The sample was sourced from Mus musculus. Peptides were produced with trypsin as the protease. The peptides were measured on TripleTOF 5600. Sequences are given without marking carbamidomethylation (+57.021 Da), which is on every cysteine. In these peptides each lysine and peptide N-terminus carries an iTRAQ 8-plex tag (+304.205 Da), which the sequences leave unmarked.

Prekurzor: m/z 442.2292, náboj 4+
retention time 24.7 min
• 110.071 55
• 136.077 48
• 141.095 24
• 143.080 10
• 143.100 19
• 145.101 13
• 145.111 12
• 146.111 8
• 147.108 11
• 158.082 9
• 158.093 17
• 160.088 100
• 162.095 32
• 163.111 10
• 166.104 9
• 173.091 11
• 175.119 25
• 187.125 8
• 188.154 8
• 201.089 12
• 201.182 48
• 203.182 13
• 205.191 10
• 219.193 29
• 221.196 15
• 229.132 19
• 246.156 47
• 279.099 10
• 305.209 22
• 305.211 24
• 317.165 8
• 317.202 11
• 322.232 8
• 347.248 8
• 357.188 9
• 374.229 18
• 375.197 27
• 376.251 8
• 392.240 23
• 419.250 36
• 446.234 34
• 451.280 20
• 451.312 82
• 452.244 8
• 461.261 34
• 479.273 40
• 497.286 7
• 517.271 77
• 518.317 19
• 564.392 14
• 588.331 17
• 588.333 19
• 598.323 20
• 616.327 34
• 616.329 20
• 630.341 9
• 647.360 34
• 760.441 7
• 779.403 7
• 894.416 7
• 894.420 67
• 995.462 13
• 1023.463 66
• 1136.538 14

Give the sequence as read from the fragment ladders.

From precursor m/z 442.2292 and charge 4+, the neutral mass comes to 1764.888 Da.

Series: y; read from: C-terminus; start: water plus a proton (19.018):
y1 175.119: +156.101 = R
y2 246.156: +71.037 = A
y3 375.197: +129.041 = E
y4 446.234: +71.037 = A
y5 517.271: +71.037 = A
y6 630.341: +113.070 = L/I
MH+ - last y ion: 1135.55 = residues not identified by this step

The b series is read from the N-terminus and starts from a proton (1.007):
b1 392.240: +391.233 = S with the terminal +304.21
b2 479.273: +87.033 = S
b3 616.329: +137.056 = H
b4 779.403: +163.074 = Y
b5 894.420: +115.017 = D
b6 1023.463: +129.043 = E
b7 1136.538: +113.075 = L/I

The matched peptide is SSHYDELLAAEAR, calculated mass 1764.895 Da. Telling L from I takes more than these masses.

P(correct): 0.99
Fragment assignments: 110.071 -> immonium H, 136.077 -> immonium Y, 143.080 -> internal AA, 158.093 -> y1-NH3, 175.119 -> y1, 229.132 -> y2-NH3, 246.156 -> y2, 305.211 -> cleaved tag, 357.188 -> y3-H2O, 375.197 -> y3, 392.240 -> b1, 446.234 -> y4, 451.280 -> a2, 461.261 -> b2-H2O, 479.273 -> b2, 517.271 -> y5, 588.333 -> a3, 598.323 -> b3-H2O, 616.329 -> b3, 630.341 -> y6, 779.403 -> b4, 894.420 -> b5, 995.462 -> a6, 1023.463 -> b6, 1136.538 -> b7